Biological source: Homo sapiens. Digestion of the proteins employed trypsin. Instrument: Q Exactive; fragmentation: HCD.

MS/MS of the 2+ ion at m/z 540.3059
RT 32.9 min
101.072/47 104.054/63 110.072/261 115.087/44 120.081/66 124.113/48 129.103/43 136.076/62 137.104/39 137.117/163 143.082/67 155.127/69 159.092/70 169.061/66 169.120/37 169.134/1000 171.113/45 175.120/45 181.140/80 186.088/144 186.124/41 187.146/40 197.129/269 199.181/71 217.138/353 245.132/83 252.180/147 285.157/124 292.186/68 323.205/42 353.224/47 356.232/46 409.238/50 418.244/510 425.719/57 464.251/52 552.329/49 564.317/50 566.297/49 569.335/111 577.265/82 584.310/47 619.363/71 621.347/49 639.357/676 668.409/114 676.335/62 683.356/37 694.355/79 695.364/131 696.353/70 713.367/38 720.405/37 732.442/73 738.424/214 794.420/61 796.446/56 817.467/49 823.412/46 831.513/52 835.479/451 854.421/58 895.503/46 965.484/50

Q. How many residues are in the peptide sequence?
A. Residue count: 10.

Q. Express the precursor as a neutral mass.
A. Neutral mass: 1078.597 Da; formula: (m/z − 1.00728) × 2.

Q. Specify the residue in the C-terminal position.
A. Lysine (K).

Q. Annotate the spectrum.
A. Q immonium = 101.072; M immonium = 104.054; y1-H2O = 137.117; y1 = 155.127; a2 = 217.138; b2 = 245.132; y2 = 252.180; y3 = 353.224; y8-H2O²⁺ = 409.238; y8²⁺ = 418.244; y5 = 552.329; y6-H2O = 621.347; y6 = 639.357; y7 = 738.424; y8-H2O = 817.467; y8 = 835.479

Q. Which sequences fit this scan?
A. LMPVSAQTPK[Label:13C(6)15N(2)] (confidence 99%)

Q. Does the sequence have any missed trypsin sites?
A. Missed cleavages: none.

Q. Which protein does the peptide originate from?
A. M-phase phosphoprotein 8 (MPHOSPH8, Q99549), residues 378 to 387.

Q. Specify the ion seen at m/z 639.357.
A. m/z 639.357 corresponds to y6, i.e. the last 6 residues (SAQTPK), charge 1+.

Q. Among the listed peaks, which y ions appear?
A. y1, y2, y3, y5, y6, y7 and y8.